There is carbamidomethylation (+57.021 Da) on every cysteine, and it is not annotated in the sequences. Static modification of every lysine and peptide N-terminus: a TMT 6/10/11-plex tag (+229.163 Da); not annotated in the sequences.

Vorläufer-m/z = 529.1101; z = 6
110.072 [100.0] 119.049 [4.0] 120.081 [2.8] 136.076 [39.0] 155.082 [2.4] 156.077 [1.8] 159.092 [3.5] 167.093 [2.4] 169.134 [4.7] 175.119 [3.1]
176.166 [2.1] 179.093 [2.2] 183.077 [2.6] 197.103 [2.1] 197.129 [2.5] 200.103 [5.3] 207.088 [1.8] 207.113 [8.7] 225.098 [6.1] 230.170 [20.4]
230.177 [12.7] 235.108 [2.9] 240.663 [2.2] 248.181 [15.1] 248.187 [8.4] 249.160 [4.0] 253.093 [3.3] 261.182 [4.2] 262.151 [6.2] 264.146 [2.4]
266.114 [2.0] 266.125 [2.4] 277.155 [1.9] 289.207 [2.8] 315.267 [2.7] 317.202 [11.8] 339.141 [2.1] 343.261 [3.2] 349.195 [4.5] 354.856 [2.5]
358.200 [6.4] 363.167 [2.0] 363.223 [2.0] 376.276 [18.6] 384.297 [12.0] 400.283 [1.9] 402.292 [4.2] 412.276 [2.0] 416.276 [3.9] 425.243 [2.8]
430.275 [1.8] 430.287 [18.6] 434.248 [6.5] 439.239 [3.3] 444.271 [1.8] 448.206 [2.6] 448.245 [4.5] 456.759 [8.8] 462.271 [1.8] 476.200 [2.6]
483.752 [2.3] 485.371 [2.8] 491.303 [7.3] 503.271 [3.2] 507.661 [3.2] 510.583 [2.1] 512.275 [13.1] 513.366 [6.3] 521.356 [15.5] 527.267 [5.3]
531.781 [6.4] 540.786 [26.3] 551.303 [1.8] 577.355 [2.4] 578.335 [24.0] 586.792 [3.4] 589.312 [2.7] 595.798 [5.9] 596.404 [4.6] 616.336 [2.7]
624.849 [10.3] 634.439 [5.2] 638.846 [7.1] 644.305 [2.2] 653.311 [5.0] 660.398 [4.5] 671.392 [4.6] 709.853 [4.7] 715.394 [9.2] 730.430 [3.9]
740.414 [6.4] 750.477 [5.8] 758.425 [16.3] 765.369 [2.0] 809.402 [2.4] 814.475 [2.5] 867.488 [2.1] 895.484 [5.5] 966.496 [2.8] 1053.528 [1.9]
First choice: SLPSGSHQGPVIYAQLDHSGGHHSDK - 0.99
Mods: only the fixed ones
Chemical formula: C132[13C]8H215N39[15N]2O43
Calculated monoisotopic mass: 3168.6107 Da
Share of listed intensity explained: 69%
Bond coverage: 19 of 25
Organism: Homo sapiens
Residues the ladder does not order: P3-G5, I12-Y13, A14-Q15, G20-H22
Annotation:
- immonium H, 110.072
- immonium Y, 136.076
- b9++, 540.786
- y3, 578.335
- tag ion, 230.170
- y1, 376.276
- b2, 430.287
- b6, 758.425
- b8++, 512.275
- b1, 317.202
- y4, 715.394
- int YA-CO, 207.113
- y2, 491.303
- b11++, 638.846
- b6-H2O, 740.414
- b9-H2O++, 531.781
- y4++, 358.200
- int SH, 225.098
- y9++, 595.798
- b7, 895.484
- int AQ, 200.103
- y8++, 527.267
- y10++, 653.311
- y11++, 709.853
- int PV-CO, 169.134
- b5, 671.392
- b7++, 448.245
- y4-H2O++, 349.195
- a2, 402.292
- int IY-CO, 249.160
- a6, 730.430
- y9-H2O++, 586.792
- int DH, 253.093
- b7-H2O++, 439.239
- b8-H2O++, 503.271
- int YA, 235.108
- a1, 289.207
- y7, 966.496
- b10++, 589.312
- int PV, 197.129
- int HQ, 266.125
- int GP, 155.082
- y13++, 809.402
- y7++, 483.752
- y10-H2O++, 644.305
- int HSGG, 339.141
- a7, 867.488
- int SH-CO, 197.103
- y12-NH3++, 765.369
- b2-H2O, 412.276
- int YAQ, 363.167
- y8, 1053.528
- int IY, 277.155
- int SH-H2O, 207.088

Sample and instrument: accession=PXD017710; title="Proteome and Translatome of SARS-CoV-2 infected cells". Origin (species): Homo sapiens. The sample: run type: fraction series; material: cells; fraction: 8. The digestion used trypsin. Recorded with HCD fragmentation (instrument: Q Exactive HF).